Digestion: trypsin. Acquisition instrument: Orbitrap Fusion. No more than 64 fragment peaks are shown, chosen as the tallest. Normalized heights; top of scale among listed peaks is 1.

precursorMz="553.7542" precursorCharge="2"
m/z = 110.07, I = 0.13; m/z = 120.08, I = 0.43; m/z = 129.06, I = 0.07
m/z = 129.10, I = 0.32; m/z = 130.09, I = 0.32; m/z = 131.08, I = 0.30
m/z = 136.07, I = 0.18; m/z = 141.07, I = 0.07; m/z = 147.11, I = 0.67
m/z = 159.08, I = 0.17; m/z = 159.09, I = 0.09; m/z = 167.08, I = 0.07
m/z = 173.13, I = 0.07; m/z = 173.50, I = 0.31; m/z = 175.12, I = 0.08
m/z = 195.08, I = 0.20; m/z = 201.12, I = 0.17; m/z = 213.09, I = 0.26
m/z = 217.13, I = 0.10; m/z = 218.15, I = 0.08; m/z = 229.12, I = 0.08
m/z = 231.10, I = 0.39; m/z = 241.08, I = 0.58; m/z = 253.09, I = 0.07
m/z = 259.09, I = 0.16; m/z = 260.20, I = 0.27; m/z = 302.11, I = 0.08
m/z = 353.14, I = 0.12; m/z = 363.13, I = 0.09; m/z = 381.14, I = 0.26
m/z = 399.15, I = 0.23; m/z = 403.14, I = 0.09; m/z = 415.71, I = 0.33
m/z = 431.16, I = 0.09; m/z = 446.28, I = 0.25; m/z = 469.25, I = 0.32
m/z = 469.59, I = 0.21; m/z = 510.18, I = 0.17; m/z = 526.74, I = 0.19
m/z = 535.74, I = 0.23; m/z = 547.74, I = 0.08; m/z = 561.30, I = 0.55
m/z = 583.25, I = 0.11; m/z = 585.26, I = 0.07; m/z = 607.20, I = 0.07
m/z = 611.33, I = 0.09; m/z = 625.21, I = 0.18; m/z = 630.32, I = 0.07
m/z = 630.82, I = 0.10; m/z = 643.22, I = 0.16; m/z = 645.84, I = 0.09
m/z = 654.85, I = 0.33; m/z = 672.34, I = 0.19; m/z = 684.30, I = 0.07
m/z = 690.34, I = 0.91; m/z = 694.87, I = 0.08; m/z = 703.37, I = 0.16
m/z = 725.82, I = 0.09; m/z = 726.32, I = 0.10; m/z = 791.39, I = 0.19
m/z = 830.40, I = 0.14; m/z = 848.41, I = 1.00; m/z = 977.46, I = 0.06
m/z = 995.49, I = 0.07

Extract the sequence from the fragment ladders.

The precursor at m/z 553.7542 with charge 2+ has a neutral mass of 1105.494 Da.

y series read C-terminus first; origin at water plus a proton (19.018):
y1 147.11: +128.09 = K
y2 260.20: +113.09 = L/I
y3 446.28: +186.08 = W
y4 561.30: +115.02 = D
y5 690.34: +129.04 = E
y6 791.39: +101.05 = T
y7 848.41: +57.02 = G
y8 977.46: +129.05 = E
Last y ion to MH+: 129.04 = E

Answer: the peptide is EEGTEDWIK, with calculated mass 1105.493 Da. The masses do not tell L from I, so that choice is not read from the ladders.

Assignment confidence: near certain, 99%
Marked peaks:
848.41  y7
690.34  y5
147.11  y1
241.08  b2-H2O
561.30  y4
231.10  a2
415.71  y7-H2O^2+
129.10  y1-H2O
130.09  y1-NH3
131.08  int. GT-CO
260.20  y2
446.28  y3
399.15  b4-H2O
672.34  y5-H2O
791.39  y6
159.08  int. GT
643.22  b6-H2O
259.09  b2
830.40  y7-H2O
159.09  Imm-W
403.14  int. GTED
302.11  int. DW
141.07  int. GT-H2O
977.46  y8